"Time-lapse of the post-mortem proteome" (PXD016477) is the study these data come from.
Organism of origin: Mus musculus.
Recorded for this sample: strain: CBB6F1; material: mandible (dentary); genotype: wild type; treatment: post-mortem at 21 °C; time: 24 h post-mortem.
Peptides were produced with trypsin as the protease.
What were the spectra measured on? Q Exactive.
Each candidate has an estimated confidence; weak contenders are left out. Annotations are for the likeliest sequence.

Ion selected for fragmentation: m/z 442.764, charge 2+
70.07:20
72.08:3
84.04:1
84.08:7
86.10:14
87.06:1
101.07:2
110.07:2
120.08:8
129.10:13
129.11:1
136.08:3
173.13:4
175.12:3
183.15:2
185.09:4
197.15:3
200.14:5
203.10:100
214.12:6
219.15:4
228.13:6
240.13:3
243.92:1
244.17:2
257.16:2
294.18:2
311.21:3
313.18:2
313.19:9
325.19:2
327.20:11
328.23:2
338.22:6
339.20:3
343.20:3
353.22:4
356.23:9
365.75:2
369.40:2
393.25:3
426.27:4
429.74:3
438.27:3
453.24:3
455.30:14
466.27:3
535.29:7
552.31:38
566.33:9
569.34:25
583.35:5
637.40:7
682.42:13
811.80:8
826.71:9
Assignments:
y2 +PS	203.10
b2 +KQ	257.16
b3 +V	356.23
b4 +V	455.30
b5 +N	569.34
b6 +I	682.42
y2-H2O	185.09
b2-NH3	240.13
b3-H2O	338.22
b3-NH3	339.20
b4-NH3	438.27
b4-H2O 2+	219.15
b5-NH3	552.31
a3	328.23
int. QV-CO	200.14
int. VN	214.12
int. QV	228.13
int. VVN	313.19
int. NIP	325.19
int. QVV	327.20
int. VVNI	426.27
imm P	70.07
imm V	72.08
imm Q-NH3	84.04
imm K-NH3	84.08
imm L/I	86.10
imm N	87.06
imm Q	101.07
Candidate: KQVVNIPS
Chance of being right: 0.98
Monoisotopic mass: 883.5127 Da
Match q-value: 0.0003
Protein: Small ribosomal subunit protein uS4 (Rps9, Q6ZWN5)
Protein positions: 139-146